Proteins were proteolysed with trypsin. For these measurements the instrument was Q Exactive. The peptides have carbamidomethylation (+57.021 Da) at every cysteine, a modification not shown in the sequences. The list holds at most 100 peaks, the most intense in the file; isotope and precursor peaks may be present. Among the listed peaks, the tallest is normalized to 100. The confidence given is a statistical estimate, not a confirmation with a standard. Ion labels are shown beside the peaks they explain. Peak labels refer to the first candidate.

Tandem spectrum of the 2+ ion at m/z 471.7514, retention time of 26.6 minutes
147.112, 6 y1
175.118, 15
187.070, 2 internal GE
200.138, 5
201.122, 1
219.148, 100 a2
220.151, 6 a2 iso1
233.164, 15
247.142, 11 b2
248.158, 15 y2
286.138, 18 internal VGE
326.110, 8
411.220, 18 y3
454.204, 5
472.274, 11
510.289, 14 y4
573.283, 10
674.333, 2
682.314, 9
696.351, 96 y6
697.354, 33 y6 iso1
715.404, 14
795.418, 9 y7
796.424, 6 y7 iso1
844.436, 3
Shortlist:
  FVGEVYTK: almost certain, 99%
Modified residues: none
Explained intensity: 77%
Cleavages seen: 6 of 7
Observed mass: 941.488 Da
Order taken from the database: G3-E4